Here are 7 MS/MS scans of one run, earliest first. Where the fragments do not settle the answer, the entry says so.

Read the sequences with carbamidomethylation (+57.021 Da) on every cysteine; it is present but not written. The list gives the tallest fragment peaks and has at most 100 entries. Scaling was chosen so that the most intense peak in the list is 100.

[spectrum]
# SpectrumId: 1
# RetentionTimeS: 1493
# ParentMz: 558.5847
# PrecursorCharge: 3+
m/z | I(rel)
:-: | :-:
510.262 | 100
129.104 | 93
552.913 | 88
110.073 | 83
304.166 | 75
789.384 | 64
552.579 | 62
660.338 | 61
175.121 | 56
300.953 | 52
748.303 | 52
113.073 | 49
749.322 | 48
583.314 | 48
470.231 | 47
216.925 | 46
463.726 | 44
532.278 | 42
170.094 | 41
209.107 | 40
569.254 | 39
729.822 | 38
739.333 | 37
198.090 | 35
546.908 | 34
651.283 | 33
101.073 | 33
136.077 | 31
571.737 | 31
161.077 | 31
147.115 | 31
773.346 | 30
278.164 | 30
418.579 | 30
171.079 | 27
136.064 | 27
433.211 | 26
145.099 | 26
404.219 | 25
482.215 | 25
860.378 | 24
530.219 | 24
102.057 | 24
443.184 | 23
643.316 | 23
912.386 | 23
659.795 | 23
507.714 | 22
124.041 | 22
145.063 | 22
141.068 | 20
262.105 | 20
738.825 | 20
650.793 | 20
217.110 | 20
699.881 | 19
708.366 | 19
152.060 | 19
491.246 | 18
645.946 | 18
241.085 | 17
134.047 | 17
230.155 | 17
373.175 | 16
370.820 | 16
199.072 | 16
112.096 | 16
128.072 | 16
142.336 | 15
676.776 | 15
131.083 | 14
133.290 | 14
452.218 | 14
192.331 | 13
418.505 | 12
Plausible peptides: no confident match

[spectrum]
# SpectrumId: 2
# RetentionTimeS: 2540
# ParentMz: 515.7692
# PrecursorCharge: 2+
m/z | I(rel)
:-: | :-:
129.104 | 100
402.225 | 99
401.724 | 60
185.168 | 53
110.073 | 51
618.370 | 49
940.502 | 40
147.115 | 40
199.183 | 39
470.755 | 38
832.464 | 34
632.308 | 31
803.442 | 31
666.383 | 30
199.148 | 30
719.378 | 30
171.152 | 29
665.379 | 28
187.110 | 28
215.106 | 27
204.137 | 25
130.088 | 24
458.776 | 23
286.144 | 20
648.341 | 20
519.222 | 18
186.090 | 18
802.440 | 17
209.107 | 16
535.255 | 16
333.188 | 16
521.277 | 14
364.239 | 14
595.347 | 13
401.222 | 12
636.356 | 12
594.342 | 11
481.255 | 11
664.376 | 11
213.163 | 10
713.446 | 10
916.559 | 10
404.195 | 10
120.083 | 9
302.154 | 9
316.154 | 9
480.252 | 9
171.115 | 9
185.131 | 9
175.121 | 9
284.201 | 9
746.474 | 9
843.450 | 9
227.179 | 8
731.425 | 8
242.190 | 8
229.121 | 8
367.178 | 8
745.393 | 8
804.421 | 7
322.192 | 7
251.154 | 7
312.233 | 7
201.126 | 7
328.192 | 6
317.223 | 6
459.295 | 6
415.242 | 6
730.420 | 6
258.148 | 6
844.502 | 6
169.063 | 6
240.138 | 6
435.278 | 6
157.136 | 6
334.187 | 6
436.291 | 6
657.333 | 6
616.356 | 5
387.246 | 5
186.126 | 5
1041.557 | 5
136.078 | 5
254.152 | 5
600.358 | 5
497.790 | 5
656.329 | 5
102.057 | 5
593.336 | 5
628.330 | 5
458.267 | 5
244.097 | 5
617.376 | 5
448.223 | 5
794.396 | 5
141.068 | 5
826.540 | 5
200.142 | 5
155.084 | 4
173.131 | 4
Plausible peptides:
- GDLLLN[Deamidated]NDR | 0.70
- something unlisted | 0.30
What each peak is: y1+ at 175.121 | a3+ at 258.148 | b3+ at 286.144 | y3+ at 404.195 | y4+ at 519.222 | y5+ at 632.308 | y6+ at 745.393

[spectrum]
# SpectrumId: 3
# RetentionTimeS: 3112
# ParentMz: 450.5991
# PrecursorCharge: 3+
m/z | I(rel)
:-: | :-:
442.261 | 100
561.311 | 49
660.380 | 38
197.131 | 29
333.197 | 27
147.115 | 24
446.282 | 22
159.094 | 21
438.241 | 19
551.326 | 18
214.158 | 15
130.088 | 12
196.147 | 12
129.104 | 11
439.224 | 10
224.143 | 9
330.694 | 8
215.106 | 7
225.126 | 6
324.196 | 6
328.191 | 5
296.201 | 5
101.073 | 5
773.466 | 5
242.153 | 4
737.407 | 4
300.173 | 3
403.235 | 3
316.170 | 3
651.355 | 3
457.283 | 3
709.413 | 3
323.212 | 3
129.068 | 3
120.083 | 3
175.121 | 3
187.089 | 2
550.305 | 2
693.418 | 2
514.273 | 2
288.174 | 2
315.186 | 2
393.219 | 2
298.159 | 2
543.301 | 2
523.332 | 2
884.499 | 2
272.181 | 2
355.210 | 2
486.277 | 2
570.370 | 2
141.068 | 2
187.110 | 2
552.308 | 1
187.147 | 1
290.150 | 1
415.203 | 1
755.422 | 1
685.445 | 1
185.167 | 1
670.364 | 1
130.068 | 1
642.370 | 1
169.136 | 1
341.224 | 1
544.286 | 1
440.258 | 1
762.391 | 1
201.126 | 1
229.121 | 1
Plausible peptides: no confident match

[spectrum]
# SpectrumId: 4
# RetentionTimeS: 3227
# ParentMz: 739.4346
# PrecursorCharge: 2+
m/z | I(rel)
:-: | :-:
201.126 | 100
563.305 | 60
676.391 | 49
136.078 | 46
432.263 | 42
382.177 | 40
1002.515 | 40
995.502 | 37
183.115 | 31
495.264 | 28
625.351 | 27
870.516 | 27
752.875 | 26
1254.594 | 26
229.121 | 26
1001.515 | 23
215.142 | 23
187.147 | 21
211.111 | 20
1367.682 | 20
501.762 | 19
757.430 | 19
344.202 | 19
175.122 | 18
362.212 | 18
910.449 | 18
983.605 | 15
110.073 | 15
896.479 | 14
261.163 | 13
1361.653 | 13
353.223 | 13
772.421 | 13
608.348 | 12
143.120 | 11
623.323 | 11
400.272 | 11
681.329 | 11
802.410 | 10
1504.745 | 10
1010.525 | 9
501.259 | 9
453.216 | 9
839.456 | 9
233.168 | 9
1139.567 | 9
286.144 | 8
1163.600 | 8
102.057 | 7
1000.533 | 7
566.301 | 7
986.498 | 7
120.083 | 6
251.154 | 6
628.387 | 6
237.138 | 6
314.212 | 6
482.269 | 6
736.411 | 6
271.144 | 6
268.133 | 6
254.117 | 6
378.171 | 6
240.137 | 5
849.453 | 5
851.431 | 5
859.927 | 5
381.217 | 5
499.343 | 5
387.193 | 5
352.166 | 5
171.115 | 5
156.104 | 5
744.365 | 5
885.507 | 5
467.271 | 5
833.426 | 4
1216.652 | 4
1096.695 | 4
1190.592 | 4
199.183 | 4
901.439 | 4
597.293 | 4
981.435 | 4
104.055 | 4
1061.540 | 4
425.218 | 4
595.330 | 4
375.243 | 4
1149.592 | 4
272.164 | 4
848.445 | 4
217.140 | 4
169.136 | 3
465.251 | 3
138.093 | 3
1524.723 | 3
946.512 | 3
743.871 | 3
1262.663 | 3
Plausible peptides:
- VNGQ[Ammonia-loss]LLIEEVPKR | 0.25
- VN[Ammonia-loss]GQLLIEEVPKR | 0.15
- something unlisted | 0.60
Too few site-determining ions to place the modification firmly.
What each peak is, taking the likeliest candidate: immonium E at 102.057 | y1+ at 175.122 | b3-NH3+ at 254.117 | b3+ at 271.144 | b4+ at 382.177 | y3+ at 400.272 | a5+ at 467.271 | b5+ at 495.264 | y4+ at 499.343 | b6+ at 608.348 | y5+ at 628.387 | y6+ at 757.430 | y7+ at 870.516 | y8+ at 983.605 | y9+ at 1096.695

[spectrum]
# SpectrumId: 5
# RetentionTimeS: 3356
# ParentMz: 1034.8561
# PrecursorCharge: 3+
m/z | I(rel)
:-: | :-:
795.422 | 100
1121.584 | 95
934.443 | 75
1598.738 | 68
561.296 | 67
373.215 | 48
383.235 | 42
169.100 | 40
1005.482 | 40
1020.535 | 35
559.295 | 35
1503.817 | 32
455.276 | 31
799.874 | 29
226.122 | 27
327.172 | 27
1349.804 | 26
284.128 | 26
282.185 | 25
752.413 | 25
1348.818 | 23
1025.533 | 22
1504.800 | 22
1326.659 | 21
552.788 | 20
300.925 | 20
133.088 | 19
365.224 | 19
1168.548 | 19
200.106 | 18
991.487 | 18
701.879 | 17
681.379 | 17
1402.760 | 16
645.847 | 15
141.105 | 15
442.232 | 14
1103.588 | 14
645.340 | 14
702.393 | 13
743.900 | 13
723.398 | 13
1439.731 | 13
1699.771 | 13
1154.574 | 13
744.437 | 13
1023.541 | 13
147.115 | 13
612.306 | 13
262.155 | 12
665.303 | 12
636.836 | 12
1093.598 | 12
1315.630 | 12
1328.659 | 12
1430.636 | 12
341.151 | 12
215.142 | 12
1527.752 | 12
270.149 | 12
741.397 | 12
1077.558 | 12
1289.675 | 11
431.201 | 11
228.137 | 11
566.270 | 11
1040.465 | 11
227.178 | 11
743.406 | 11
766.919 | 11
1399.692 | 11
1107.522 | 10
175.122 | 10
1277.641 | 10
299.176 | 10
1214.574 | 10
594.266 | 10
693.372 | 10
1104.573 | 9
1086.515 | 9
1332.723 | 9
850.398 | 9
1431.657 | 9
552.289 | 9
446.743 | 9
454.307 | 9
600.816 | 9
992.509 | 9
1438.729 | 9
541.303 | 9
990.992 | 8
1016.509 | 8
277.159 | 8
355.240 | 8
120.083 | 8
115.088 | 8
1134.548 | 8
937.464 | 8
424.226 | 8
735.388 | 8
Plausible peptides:
- RVQAPENPQTPALTPADFYAPYDWPEK isolated at M+1 | 0.99
Order not shown by the fragments: R1-A4, P5-E6, P11-A12, P15-A16, D17-F18, P21-D23, P25-E26
What each peak is: immonium F at 120.083 | internal AP-CO at 141.105 | y1+ at 147.115 | internal AP at 169.100 | internal QA at 200.106 | internal LT at 215.142 | internal PQ at 226.122 | internal VQ at 228.137 | internal TPA at 270.149 | internal PAL at 282.185 | internal PAD at 284.128 | internal VQA at 299.176 | internal PQT at 327.172 | internal PEN at 341.151 | y3+ at 373.215 | internal TPAL at 383.235 | internal PQTP at 424.226 | internal PADF at 431.201 | b8++ at 446.743 | b4+ at 455.276 | b10-H2O++ at 552.289 | b10-NH3++ at 552.788 | y4+ at 559.295 | b10++ at 561.296 | internal PADFY at 594.266 | b11-H2O++ at 600.816 | b12-NH3++ at 636.836 | b12++ at 645.340 | b12++ 13C at 645.847 | internal PADFYA at 665.303 | b6+ at 681.379 | b13-NH3++ at 693.372 | b13++ at 701.879 | b14-H2O++ at 743.406 | b14-NH3++ at 743.900 | b14++ at 752.413 | b7+ at 795.422 | y13++ at 799.874 | y14++ at 850.398 | y7+ at 934.443 | y17++ at 990.992 | y17++ 13C at 991.487 | y8+ at 1005.482 | b9+ at 1020.535 | b10-H2O+ at 1103.588 | b10+ at 1121.584 | y9+ at 1168.548 | b12+ at 1289.675 | y23-NH3++ at 1315.630 | b13+ at 1402.760 | y11+ at 1430.636 | b14+ at 1503.817 | y13+ at 1598.738 | y14+ at 1699.771

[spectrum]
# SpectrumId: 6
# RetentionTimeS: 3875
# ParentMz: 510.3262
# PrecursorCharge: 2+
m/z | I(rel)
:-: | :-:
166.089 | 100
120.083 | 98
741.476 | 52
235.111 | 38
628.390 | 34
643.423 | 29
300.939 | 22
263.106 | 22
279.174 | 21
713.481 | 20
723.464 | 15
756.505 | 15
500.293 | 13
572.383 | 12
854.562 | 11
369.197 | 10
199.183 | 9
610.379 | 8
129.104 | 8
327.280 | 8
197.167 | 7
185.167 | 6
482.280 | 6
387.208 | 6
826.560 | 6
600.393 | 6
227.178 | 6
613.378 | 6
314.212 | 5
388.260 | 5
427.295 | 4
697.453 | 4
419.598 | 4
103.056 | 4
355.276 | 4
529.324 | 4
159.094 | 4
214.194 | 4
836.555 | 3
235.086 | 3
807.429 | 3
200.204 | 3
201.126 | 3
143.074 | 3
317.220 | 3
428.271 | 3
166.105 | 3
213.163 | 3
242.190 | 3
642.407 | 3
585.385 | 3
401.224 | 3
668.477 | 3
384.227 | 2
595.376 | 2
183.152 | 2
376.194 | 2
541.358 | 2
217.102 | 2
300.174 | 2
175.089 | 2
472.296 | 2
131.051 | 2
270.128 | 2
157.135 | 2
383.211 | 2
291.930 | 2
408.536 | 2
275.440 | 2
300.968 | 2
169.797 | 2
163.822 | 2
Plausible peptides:
- KIWTVLIF | 0.95
Precursor error: +16.0 ppm | Source protein: asparagine synthase (glutamine-hydrolyzing) (asnB, A0A1D2LRT6) | Organism: Brochothrix thermosphacta | Order not shown by the fragments: K1-I2
What each peak is: immonium F at 120.083 | immonium W at 159.094 | y1+ at 166.089 | internal VL-CO at 185.167 | internal LI-CO at 199.183 | internal TV at 201.126 | internal VL at 213.163 | a2+ at 214.194 | internal LI at 227.178 | b2+ at 242.190 | y2+ at 279.174 | internal IW at 300.174 | internal TVL at 314.212 | internal WTV-H2O at 369.197 | internal IWT-H2O at 383.211 | internal WTV at 387.208 | internal IWT at 401.224 | internal TVLI at 427.295 | b3+ at 428.271 | internal IWTV at 500.293 | b4+ at 529.324 | a5+ at 600.393 | b5-H2O+ at 610.379 | b5+ at 628.390 | a6+ at 713.481 | b6-H2O+ at 723.464 | b6+ at 741.476 | b7-H2O+ at 836.555 | b7+ at 854.562

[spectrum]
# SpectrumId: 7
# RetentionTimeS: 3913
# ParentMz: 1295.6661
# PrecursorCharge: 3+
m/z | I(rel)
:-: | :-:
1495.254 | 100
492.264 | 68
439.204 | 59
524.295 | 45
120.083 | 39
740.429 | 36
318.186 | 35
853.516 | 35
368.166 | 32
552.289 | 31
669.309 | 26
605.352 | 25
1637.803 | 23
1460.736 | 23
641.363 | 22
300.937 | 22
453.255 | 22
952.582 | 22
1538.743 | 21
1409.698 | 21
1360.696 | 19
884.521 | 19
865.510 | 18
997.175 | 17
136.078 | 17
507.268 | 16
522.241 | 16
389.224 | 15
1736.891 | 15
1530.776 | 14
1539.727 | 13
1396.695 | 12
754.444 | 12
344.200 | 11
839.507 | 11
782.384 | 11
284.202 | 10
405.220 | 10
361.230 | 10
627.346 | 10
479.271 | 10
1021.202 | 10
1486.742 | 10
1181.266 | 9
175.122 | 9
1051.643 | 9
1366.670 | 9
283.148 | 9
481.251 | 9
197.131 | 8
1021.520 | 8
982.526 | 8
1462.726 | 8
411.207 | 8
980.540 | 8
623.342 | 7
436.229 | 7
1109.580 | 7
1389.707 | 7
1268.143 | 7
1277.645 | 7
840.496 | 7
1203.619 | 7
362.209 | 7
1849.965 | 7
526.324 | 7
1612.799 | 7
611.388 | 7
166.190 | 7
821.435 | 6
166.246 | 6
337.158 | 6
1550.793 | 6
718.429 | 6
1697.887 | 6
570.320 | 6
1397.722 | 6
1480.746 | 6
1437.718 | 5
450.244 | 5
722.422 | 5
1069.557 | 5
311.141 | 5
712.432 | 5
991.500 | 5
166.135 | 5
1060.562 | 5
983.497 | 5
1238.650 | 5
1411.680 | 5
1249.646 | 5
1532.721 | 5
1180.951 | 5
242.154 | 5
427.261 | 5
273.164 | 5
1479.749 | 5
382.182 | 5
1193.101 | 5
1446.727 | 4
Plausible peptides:
- QGRLGFYAPTAGQEASQLATHFALEQEDFILPGYR isolated at M+3 | 0.98
Source protein: Pyruvate dehydrogenase E1 component subunit alpha (pdhA, A0A1D2LH44) | Organism: Brochothrix thermosphacta | Order not shown by the fragments: Q1-Y7, T10-A11, G12-Q13, A15-Q17, L18-H21, E25-Q26, P32-Y34
What each peak is: immonium F at 120.083 | immonium Y at 136.078 | y1+ at 175.122 | internal LGF at 318.186 | internal GFY at 368.166 | internal FYA at 382.182 | internal GFYA at 439.204 | internal LGFY at 481.251 | y4+ at 492.264 | y5+ at 605.352 | b6-H2O+ at 641.363 | y6+ at 718.429 | y7+ at 865.510 | y8+ at 980.540 | y18++ at 1060.562 | y9+ at 1109.580 | b23-H2O++ at 1193.101 | y21++ at 1203.619 | b24-H2O++ at 1249.646 | y22++ at 1268.143 | y24++ at 1360.696 | y11+ at 1366.670 | y26-H2O++ at 1437.718 | y26++ at 1446.727 | y12-NH3+ at 1462.726 | y12+ at 1479.749 | y12+ 13C at 1480.746 | y27-NH3++ at 1486.742 | y27++ at 1495.254 | y28++ at 1530.776 | y13+ at 1550.793 | y14+ at 1697.887

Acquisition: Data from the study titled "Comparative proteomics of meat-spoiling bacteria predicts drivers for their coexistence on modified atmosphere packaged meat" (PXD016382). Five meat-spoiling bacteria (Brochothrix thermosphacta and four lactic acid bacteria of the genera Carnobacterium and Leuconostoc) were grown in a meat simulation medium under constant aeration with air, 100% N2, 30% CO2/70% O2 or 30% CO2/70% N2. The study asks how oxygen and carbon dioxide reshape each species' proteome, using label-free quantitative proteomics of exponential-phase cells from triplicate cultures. Sample conditions: material: bacterial cells; medium: meat simulation medium; time: exponential growth phase. enzyme=trypsin. MS2 spectra: HCD, acquired on Q Exactive HF-X.